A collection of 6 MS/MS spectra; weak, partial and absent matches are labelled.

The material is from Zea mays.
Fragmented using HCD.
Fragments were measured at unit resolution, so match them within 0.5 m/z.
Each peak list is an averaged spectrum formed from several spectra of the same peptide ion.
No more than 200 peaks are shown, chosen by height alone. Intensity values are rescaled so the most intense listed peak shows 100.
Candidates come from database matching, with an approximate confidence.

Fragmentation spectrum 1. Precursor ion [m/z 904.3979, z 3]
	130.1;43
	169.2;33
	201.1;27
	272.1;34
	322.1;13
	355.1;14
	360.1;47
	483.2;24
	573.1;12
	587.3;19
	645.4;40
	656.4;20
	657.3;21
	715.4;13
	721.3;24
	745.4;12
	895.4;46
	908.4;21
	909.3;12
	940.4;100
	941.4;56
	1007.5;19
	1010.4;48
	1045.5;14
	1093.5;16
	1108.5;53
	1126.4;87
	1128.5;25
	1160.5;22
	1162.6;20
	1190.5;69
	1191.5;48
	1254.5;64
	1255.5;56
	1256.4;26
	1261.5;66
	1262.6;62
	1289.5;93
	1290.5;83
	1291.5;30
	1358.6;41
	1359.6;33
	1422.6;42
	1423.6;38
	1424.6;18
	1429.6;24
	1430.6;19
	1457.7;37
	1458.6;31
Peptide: DRPNPSSGEWYPAPFDSSAVDNM[Oxidation]R
Confidence: 0.90
Modified residues: oxidation on M23
Share of listed intensity explained: 55%
Bond coverage: 10 of 23
Residues whose order the peaks leave open: D1-R2, P3-N4, P5-E9, P12-A13, P14-F15, A19-N22, M23-R24
Peaks accounted for: b2 = 272.1; y2 = 322.1; b4 = 483.2; b11²⁺ = 645.4; y6 = 721.3; y8 = 895.4; b9 = 940.4; b9 13C = 941.4; y9 = 1010.4; b10-H2O = 1108.5; b10 = 1126.4; y11 = 1254.5; y11 13C = 1255.5; b11 = 1289.5; b11 13C = 1290.5; y13 = 1422.6; y13 13C = 1423.6; a13 = 1429.6; b13 = 1457.7; b13 13C = 1458.6

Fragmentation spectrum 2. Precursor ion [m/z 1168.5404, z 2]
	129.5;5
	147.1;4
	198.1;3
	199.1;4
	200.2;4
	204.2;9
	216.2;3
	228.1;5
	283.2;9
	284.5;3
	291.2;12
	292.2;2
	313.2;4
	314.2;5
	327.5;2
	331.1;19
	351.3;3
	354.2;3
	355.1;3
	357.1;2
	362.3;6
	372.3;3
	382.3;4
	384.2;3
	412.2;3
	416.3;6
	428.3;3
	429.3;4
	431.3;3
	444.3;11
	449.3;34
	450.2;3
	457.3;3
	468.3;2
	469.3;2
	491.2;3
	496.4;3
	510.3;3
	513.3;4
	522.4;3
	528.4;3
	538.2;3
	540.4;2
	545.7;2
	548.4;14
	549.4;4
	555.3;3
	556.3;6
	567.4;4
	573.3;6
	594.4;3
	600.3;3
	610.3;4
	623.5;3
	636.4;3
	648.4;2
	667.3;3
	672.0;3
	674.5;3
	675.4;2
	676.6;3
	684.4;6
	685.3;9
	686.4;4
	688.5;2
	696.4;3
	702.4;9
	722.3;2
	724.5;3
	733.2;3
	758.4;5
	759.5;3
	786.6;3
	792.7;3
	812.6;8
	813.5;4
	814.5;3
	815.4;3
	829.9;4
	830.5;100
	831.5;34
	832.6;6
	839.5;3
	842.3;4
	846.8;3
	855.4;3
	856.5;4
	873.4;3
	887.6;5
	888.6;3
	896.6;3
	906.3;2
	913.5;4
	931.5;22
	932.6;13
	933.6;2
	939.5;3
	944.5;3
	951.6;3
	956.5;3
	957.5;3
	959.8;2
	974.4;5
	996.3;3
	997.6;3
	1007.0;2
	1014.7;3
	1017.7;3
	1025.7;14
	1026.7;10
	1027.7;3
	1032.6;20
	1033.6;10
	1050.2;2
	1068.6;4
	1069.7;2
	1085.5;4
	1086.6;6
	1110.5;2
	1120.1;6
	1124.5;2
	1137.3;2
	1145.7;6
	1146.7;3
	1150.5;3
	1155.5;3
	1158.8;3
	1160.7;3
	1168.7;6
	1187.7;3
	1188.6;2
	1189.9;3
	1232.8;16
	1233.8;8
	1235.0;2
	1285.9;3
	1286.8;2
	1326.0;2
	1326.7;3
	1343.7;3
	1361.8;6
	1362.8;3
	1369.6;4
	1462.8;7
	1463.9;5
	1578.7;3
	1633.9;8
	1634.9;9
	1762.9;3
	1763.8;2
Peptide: DTNLEEGN[Deamidated]TESLTTPGQVSASGK
Confidence: 0.95
Modified residues: deamidation on N8
Share of listed intensity explained: 57%
Bond coverage: 17 of 22
Residues whose order the peaks leave open: D1-N3, G7-N8, P15-Q17
Peaks accounted for: y1 = 147.1; b2-H2O = 199.1; y2 = 204.2; y3 = 291.2; b3-H2O = 313.2; b3-NH3 = 314.2; b3 = 331.1; y4 = 362.3; a4 = 416.3; y5-H2O = 431.3; b4 = 444.3; y5 = 449.3; y5 13C = 450.2; y6 = 548.4; y6 13C = 549.4; b5-H2O = 555.3; b5-NH3 = 556.3; b5 = 573.3; b6-H2O = 684.4; b6-NH3 = 685.3; b6-NH3 13C = 686.4; b6 = 702.4; y9-H2O = 812.6; y9 = 830.5; y9 13C = 831.5; y10-H2O = 913.5; y10 = 931.5; y10 13C = 932.6; b9-H2O = 957.5; y11-H2O = 1014.7; y11 = 1032.6; y11 13C = 1033.6; b10-H2O = 1086.6; y12 = 1145.7; y12 13C = 1146.7; y13 = 1232.8; y13 13C = 1233.8; y14-H2O = 1343.7; y14 = 1361.8; y14 13C = 1362.8; y15 = 1462.8; y15 13C = 1463.9; y17 = 1634.9

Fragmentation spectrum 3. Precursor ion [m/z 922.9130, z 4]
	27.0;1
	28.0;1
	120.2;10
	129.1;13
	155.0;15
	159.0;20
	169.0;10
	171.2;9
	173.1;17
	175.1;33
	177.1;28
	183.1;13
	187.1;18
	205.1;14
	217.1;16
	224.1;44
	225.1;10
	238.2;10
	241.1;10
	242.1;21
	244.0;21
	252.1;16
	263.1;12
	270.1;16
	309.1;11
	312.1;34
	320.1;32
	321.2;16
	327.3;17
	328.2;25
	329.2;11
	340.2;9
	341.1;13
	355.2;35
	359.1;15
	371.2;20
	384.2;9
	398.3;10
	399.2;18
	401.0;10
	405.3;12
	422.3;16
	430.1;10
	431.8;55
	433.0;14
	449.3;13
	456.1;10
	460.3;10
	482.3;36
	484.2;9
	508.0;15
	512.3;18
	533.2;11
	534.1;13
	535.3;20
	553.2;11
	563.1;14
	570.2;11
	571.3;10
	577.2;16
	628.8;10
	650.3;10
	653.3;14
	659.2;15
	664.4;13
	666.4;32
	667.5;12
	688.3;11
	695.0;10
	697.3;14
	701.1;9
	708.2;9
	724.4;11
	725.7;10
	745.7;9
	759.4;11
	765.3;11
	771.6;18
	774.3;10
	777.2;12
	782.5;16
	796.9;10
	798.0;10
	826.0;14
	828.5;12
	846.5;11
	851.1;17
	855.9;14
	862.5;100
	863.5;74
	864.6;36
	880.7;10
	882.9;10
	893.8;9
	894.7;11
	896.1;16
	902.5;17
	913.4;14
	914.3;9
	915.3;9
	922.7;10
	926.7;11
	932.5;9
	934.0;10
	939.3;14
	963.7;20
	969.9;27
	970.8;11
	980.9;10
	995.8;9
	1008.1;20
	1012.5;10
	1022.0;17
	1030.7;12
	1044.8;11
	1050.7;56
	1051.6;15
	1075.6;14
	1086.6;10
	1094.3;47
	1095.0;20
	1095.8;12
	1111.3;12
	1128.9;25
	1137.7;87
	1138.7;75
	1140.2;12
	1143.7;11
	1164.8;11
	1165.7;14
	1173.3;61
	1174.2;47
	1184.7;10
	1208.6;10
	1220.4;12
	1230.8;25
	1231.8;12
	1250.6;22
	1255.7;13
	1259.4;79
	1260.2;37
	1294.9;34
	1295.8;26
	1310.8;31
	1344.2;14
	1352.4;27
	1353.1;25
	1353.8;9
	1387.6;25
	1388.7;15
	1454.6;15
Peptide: ATS[Phospho]LSELGFDAGDASSGFFRPVSGDSSTPTSQHHR
Confidence: 0.65
Close rivals: ATSLS[Phospho]ELGFDAGDASSGFFRPVSGDSSTPTSQHHR (confidence 0.30)
The peaks do not settle the modification site.
From protein: L-lactate dehydrogenase (P29038)
Peaks accounted for (top candidate): imm. F = 120.2; b2 = 173.1; y1 = 175.1; y2 or a3 = 312.1; b3 = 340.2; b4-H3PO4 = 355.2; y7²⁺ = 431.8; y3 = 449.3; y8²⁺ = 482.3; y5 = 664.4; y6 = 765.3; b7 = 782.5; y7 = 862.5; y8 = 963.7; y18²⁺ = 1022.0; y9 or y19²⁺ = 1050.7; y20²⁺ = 1094.3; y10 or y21²⁺ = 1137.7; y22²⁺ = 1173.3; y23²⁺ = 1230.8; y24²⁺ = 1259.4; y25²⁺ = 1294.9; y26²⁺ = 1352.4

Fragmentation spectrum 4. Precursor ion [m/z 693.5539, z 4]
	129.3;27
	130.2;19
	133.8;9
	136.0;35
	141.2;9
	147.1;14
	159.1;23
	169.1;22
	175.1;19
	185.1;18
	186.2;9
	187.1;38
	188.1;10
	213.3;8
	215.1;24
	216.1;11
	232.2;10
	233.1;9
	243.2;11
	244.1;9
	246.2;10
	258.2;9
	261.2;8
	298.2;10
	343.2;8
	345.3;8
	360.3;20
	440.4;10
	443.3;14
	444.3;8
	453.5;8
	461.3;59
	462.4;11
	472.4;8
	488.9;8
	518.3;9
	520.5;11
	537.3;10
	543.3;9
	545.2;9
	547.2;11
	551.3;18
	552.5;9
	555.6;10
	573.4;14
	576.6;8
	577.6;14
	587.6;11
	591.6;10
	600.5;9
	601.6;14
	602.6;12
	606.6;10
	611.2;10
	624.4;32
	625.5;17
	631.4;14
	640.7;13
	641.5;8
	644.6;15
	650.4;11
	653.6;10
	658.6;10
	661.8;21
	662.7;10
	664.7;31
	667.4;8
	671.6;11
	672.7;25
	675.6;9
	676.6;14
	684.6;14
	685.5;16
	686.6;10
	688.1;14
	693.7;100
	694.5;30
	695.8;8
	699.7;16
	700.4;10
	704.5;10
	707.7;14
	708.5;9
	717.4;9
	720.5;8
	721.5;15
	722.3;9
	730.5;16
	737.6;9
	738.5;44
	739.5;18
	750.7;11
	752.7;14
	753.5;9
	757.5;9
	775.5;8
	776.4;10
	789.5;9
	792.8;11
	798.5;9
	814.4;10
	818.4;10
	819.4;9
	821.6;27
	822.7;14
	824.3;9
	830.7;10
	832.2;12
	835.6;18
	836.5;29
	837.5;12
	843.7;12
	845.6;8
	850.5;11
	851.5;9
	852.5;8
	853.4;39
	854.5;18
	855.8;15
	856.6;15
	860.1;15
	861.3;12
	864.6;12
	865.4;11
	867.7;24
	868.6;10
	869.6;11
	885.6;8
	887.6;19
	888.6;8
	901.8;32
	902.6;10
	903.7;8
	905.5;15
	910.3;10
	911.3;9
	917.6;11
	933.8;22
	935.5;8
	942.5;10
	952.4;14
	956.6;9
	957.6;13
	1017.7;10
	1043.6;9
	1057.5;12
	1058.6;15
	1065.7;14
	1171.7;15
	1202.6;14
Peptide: EGEPSM[Oxidation]ADHIHPVWGC[Carbamidomethyl]VDNYTNAR
Confidence: 0.90
Close rivals: EGEPSMADHIHPVW[Oxidation]GC[Carbamidomethyl]VDNYTNAR (confidence 0.10)
The peaks do not settle the modification site.
Modified residues: oxidation on M6 and carbamidomethylation on C16
Share of listed intensity explained: 24%
Bond coverage: 12 of 23
Residues whose order the peaks leave open: E1-G2, E3-H9, I10-H11, P12-G15
Peaks accounted for (top candidate): imm. Y = 136.0; imm. W = 159.1; b2-H2O = 169.1; y1 = 175.1; b2 = 187.1; y2 = 246.2; y3-NH3 = 343.2; y3 = 360.3; y4-H2O = 443.3; y4 = 461.3; y4 13C = 462.4; y5 = 624.4; y5 13C = 625.5; y6 = 738.5; y6 13C = 739.5; y13²⁺ = 776.4; b15-H2O²⁺ = 821.6; b15²⁺ = 830.7; y7 = 853.4; y7 13C = 854.5; y15²⁺ = 901.8; y8 = 952.4

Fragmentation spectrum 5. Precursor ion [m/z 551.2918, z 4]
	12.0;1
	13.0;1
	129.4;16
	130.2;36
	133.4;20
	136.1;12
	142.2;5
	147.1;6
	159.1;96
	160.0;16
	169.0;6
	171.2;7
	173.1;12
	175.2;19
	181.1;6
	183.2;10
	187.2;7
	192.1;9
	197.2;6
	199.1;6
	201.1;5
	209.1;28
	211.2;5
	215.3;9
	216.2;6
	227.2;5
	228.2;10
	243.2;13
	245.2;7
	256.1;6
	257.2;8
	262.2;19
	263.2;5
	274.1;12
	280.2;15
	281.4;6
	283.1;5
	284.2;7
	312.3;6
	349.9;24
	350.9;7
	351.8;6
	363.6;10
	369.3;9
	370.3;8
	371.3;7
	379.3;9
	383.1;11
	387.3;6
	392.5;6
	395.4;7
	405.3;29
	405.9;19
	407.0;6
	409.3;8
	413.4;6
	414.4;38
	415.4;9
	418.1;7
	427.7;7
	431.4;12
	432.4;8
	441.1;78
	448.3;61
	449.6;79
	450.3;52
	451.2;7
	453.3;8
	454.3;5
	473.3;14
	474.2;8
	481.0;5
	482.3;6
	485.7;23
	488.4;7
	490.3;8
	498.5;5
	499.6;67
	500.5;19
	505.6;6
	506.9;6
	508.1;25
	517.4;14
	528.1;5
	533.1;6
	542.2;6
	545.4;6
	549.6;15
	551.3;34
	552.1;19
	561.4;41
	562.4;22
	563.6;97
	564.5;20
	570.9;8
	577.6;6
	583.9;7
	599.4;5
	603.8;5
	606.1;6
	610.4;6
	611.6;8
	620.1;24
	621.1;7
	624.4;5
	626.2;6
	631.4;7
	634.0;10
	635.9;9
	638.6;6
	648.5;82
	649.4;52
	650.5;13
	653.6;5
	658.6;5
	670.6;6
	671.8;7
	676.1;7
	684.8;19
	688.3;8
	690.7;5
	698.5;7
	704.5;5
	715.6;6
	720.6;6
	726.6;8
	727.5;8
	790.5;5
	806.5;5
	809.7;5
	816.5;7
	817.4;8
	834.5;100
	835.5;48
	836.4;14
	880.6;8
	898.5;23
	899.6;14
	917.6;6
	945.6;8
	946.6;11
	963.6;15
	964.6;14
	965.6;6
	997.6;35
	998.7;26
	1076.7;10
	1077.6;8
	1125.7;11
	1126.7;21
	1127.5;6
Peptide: AHAVHPITAVQ[Deamidated]LEWSLWSR
Confidence: 0.99
Modified residues: deamidation on Q11
Share of listed intensity explained: 46%
Bond coverage: 15 of 18
From protein: IN2-2 protein (IN2-2, P49249)
Residues whose order the peaks leave open: A1-H2, H5-I7
Peaks accounted for: imm. W = 159.1; y1 = 175.2; a2 = 181.1; b2 = 209.1; y2-NH3 = 245.2; y2 = 262.2; b3 = 280.2; b4 = 379.3; b8²⁺ = 414.4; b9-H2O²⁺ = 441.1; y3 = 448.3; b9²⁺ = 449.6; b10²⁺ = 499.6; y4 = 561.4; b11²⁺ = 563.6; y5-NH3 = 631.4; y5 = 648.5; b13²⁺ = 684.8; b7 = 726.6; y6-H2O = 816.5; y6-NH3 = 817.4; y6 = 834.5; y6 13C = 835.5; b9 = 898.5; b9 13C = 899.6; y7 = 963.6; b10 or y17²⁺ = 997.6; y8 = 1076.7; y8 13C = 1077.6; b11 = 1126.7

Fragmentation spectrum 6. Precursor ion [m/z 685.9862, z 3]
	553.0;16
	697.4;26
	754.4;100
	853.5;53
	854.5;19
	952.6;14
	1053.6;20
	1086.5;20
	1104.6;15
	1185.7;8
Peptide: C[Carbamidomethyl]GTYLDHGVTVVGYGSEGGK
Confidence: 0.90
Modified residues: carbamidomethylation on C1
Share of listed intensity explained: 100%
Bond coverage: 5 of 19
Residues whose order the peaks leave open: C1-V9, Y14-K20
Peaks accounted for: b10²⁺ = 553.0; y7 = 697.4; y8 = 754.4; y9 = 853.5; y9 13C = 854.5; y10 = 952.6; y11 = 1053.6; b10-H2O = 1086.5; b10 = 1104.6; b11-H2O = 1185.7